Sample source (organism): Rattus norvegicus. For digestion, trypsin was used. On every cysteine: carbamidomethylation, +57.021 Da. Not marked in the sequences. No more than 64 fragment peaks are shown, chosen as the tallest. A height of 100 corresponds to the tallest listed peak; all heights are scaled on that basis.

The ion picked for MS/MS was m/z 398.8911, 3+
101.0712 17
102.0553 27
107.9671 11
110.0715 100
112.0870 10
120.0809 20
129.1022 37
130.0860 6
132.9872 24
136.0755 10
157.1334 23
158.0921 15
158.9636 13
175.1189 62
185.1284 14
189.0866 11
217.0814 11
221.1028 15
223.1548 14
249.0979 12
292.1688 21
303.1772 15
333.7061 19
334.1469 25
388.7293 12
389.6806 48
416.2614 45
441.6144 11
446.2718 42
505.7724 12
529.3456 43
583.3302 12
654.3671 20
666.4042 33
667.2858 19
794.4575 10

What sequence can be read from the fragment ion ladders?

The precursor at m/z 398.8911 with charge 3+ has a neutral mass of 1193.651 Da.

y series (read from the C-terminus; start 19.018, water plus a proton):
y1 175.1189: +156.1011 = R
y2 303.1772: +128.0583 = Q
y3 416.2614: +113.0842 = L/I
y4 529.3456: +113.0842 = L/I
y5 666.4042: +137.0586 = H
y6 794.4575: +128.0533 = Q
Subtract the last y ion from the whole peptide (MH+): 400.20 = an open gap

Putting the steps together: <gap 400.20>QHLLQR. This is not a full sequence. Any L could be I.

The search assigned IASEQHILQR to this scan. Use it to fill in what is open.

400.20 Da is IASE, whose residues add up to 400.196.
Whole peptide: calculated 1193.652 Da, measured 1193.651.

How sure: 0.99
Peaks accounted for: 110.0715 is H immonium | 175.1189 is y1 | 416.2614 is y3 | 529.3456 is y4 | 666.4042 is y5 | 102.0553 is E immonium | 157.1334 is a2 | 333.7061 is y5++ | 101.0712 is Q immonium | 303.1772 is y2 | 158.0921 is y1-NH3 | 185.1284 is b2 | 505.7724 is y8++ | 189.0866 is internal SE-CO | 217.0814 is internal SE | 794.4575 is y6 | 112.0870 is R-NH3 immonium